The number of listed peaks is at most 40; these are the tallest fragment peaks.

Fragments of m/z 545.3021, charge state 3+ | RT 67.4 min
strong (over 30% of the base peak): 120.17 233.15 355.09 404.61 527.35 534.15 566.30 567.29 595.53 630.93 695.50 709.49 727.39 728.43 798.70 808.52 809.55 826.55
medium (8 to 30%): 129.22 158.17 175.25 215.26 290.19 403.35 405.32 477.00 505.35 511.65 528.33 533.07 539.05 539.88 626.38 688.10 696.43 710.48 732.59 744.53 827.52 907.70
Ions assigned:
ion	m/z
y1 +R	175.25
y2 +D	290.19
y3 +L	403.35
y4 +Y	566.30
y5 +E	695.50
y6 +I	808.52
b5	527.35
b6 +V	626.38
b7 +T	727.39
b8 +V	826.55
y1-17	158.17
a1	129.22
b5 isotope	528.33
y4 isotope	567.29
y5 isotope	696.43
y6 isotope	809.55
b8 isotope	827.52
Suggested sequence: RLGAEVTVIEYLDR (prob. 0.99)
Modified residues: none; Monoisotopic mass: 1632.8835 Da; Precursor mass error: +0.6 ppm; Share of listed intensity explained: 45%; Bonds covered: 9 of 13; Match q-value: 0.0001; Observed mass: 1632.884 Da; Residues whose order the peaks leave open: R1-E5

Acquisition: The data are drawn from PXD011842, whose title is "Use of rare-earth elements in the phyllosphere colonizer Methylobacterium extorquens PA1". Sample organism: Methylorubrum extorquens PA1. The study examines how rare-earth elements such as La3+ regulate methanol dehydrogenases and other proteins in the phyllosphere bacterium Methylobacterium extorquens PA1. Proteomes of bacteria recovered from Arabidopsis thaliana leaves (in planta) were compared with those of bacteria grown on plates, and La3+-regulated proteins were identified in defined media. Experimental condition: strain: PA1; material: bacterial cells; setting: in planta (Arabidopsis thaliana phyllosphere). The proteins underwent trypsin digestion. Acquisition: HCD on Orbitrap Fusion. The fragment scans are low resolution (about ±0.5 m/z).